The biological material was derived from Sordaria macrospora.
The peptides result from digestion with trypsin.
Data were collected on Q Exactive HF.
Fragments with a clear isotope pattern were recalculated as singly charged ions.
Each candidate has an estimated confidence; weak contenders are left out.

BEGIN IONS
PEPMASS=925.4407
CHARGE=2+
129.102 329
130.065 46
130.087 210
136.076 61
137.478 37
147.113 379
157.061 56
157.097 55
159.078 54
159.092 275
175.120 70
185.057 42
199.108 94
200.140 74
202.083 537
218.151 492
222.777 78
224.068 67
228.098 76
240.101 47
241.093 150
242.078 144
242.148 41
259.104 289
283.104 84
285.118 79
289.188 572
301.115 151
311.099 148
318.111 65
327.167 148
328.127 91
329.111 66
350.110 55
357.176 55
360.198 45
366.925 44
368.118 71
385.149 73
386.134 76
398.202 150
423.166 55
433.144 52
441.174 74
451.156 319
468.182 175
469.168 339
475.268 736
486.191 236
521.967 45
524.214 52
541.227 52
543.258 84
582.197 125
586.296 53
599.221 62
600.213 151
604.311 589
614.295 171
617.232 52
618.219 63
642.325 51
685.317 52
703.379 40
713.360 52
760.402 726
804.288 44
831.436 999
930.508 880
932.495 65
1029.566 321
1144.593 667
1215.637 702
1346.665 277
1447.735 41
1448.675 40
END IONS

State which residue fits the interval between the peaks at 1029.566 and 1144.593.
Measured gap 115.027 versus residue mass 115.027: a match to aspartate (D).

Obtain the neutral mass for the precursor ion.
Multiplying (m/z − 1.00728) by 2 gives a neutral mass of 1848.867 Da.

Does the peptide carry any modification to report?
No, there is none to report.

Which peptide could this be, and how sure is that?
1. SNGSGTMADVVAGVEWAAK, 99%

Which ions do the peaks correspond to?
* 129.102 = y1-H2O+
* 130.087 = y1-NH3+
* 147.113 = y1+
* 157.097 = internal GV
* 159.078 = internal GT
* 159.092 = imm W
* 185.057 = b2-NH3+
* 200.140 = y2-H2O+
* 202.083 = b2+
* 218.151 = y2+
* 241.093 = b3-H2O+
* 242.078 = b3-NH3+
* 259.104 = b3+
* 289.188 = y3+
* 318.111 = internal MAD
* 328.127 = b4-H2O+
* 329.111 = b4-NH3+
* 357.176 = internal AGVE
* 385.149 = b5-H2O+
* 386.134 = b5-NH3+
* 475.268 = y4+
* 486.191 = b6-H2O+
* 586.296 = y5-H2O+
* 604.311 = y5+
* 617.232 = b7-H2O+
* 618.219 = b7-NH3+
* 703.379 = y6+
* 760.402 = y7+
* 804.288 = b9-NH3+
* 831.436 = y8+
* 930.508 = y9+
* 1029.566 = y10+
* 1144.593 = y11+
* 1215.637 = y12+
* 1346.665 = y13+
* 1447.735 = y14+

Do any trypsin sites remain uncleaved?
No site was missed.

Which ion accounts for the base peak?
At m/z 831.436 the ion is y8+, which denotes the last 8 residues (AGVEWAAK), charge 1+.

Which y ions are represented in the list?
y1, y2, y3, y4, y5, y6, y7, y8, y9, y10, y11, y12, y13 and y14.

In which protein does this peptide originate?
Uncharacterized protein (SMACR_01351, A0A8S8ZR45), residues 251 to 269.